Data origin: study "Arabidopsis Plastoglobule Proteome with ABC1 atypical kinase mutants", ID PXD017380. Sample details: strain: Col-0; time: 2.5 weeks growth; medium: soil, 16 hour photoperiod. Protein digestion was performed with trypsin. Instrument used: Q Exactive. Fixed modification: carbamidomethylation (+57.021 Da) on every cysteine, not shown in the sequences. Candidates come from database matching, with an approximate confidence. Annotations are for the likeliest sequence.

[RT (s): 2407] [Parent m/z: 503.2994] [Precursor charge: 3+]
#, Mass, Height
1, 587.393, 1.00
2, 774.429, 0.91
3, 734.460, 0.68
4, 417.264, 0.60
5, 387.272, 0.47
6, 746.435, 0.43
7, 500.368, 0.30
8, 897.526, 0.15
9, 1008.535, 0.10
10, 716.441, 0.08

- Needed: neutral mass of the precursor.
  Mass (neutral) 1506.876 Da, computed as (m/z − 1.00728) × 3.

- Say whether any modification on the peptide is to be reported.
  The answer is no.

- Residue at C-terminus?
  Arginine (R)

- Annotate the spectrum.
  387.272 y3 +VIR, 587.393 y5 +SL, 734.460 y6 +F, 897.526 y7 +Y, 417.264 b3 +FRI, 774.429 b6 +PPY, 1008.535 b8 +FS, 746.435 a6

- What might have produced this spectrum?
  FRIPPYFSLVIR (prob. 0.99)

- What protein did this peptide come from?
  Uncharacterized aarF domain-containing protein kinase At1g71810, chloroplastic (At1g71810, Q94BU1), residues 447 to 458; the same sequence is also encoded elsewhere (other genes: 2).

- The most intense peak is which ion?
  At m/z 587.393 the ion is y5, which denotes the last 5 residues (SLVIR), charge 1+.